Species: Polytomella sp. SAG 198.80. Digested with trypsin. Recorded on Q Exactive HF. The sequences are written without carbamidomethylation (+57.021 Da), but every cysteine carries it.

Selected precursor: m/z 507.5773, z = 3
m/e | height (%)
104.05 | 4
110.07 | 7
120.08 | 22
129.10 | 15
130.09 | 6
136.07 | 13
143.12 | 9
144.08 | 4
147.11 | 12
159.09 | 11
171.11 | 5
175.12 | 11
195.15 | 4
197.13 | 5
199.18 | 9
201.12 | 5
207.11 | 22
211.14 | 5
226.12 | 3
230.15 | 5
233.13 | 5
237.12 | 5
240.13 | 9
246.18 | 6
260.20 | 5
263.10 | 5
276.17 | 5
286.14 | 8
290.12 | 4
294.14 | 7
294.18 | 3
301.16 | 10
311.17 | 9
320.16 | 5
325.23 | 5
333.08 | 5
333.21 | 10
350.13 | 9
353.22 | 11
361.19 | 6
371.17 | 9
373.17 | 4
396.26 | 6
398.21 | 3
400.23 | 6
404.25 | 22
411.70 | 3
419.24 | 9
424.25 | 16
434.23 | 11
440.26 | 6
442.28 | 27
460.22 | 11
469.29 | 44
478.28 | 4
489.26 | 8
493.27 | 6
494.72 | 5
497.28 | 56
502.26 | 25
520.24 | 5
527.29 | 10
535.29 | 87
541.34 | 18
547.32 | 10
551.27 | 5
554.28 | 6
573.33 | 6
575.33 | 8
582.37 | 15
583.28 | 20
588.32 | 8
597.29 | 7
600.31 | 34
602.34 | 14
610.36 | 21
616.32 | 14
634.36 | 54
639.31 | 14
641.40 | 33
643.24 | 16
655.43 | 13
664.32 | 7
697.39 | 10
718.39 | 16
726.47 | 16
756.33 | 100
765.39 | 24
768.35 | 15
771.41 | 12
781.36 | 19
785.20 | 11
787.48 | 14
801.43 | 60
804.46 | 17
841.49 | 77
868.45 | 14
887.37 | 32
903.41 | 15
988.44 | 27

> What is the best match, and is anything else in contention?
LPAAACGDMVMASVK
Estimated probability: 0.99
Other possibilities: none

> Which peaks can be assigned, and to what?
* 104.05 = Imm-M
* 129.10 = y1-H2O
* 130.09 = y1-NH3
* 147.11 = y1
* 211.14 = b2
* 240.13 = int PAA
* 246.18 = y2
* 290.12 = int MAS
* 311.17 = int PAAA
* 333.08 = int CGD
* 333.21 = y3
* 353.22 = b4
* 396.26 = a5
* 404.25 = y4
* 424.25 = b5
* 460.22 = y9-H2O^2+
* 535.29 = y5
* 634.36 = y6
* 756.33 = b8
* 765.39 = y7
* 887.37 = b9
Likely co-fragmented peptide: GSRPVLSFDANFDKEPHLQVM(+15.99)K, 5+, precursor 507.06. Ions: y2 294.14, b3 301.16, b4 398.21, b5 497.28, b6 610.36, b7 697.39, y6 771.41